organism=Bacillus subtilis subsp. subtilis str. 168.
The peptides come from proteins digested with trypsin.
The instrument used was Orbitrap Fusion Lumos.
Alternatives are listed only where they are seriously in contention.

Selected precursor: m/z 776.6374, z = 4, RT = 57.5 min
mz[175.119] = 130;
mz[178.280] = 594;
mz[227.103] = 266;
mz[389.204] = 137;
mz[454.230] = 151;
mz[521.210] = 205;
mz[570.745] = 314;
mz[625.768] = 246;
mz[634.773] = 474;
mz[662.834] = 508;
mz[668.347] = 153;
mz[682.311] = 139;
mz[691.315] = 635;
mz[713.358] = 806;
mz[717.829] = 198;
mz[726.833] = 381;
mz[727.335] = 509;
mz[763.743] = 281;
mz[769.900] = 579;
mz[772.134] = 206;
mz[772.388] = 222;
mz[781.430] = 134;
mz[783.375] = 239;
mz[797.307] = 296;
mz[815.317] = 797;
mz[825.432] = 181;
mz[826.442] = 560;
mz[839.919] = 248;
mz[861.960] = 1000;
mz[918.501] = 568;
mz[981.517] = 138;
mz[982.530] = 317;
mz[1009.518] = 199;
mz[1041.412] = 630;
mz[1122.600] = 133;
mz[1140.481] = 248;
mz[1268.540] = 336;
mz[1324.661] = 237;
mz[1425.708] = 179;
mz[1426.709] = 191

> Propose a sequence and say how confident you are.
THESDTGSPEVQIAILTDSINNLNEHLR (prob. 0.99)

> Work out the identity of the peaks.
861.96 y15++, 713.36 y12++, 815.32 b8, 691.32 b13++, 1041.41 b10, 769.90 y13++, 918.50 y16++, 826.44 y14++, 727.34 b14++ isotope, 662.83 y11++, 634.77 b12++, 726.83 b14++, 1268.54 b12, 982.53 y17++, 570.75 b11++, 797.31 b8-H2O, 763.74 y20+++, 227.10 int PE, 839.92 b16++, 1140.48 b11, 625.77 b12-H2O++, 783.38 b15++, 1324.66 y11, 772.39 parent-NH3++++, 772.13 parent-H2O++++, 521.21 b10++, 1009.52 y8, 717.83 b14-H2O++, 1426.71 y12 isotope, 1425.71 y12, 668.35 y5, 454.23 int PEVQ, 682.31 b13-H2O++, 781.43 y6, 1122.60 y9, 175.12 y1

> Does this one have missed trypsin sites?
It has none.